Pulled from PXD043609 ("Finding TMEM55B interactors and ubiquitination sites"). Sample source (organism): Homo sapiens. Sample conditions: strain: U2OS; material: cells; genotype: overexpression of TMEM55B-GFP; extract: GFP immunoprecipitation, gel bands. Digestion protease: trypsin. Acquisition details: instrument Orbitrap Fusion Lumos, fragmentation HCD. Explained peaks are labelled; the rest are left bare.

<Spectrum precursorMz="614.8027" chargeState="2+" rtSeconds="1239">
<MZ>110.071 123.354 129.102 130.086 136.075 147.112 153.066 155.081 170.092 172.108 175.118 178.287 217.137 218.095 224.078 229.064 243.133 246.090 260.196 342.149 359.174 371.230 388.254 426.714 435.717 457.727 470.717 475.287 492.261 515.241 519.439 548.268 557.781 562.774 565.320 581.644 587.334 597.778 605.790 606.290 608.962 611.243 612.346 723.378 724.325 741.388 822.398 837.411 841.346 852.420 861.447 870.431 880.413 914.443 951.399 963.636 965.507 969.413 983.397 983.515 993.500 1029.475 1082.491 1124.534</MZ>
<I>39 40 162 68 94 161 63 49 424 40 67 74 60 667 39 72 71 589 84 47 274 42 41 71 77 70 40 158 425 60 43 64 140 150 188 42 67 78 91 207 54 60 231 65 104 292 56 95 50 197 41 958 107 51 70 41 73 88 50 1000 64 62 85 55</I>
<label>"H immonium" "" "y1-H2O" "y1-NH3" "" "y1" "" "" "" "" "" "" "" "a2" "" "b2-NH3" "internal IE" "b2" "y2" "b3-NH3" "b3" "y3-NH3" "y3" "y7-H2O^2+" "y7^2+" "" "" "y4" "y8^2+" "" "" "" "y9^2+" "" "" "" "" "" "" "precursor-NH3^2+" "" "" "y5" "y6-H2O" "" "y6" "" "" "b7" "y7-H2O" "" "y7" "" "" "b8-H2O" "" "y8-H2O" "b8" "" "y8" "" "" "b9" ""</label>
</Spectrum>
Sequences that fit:
1) NMIEEHSQLK: 99%
Modified residues: none
Matched intensity: 71%
Cleavages seen: 9 of 9
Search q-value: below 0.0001
Organism: Homo sapiens
Measured neutral mass: 1227.591 Da
Order taken from the database: none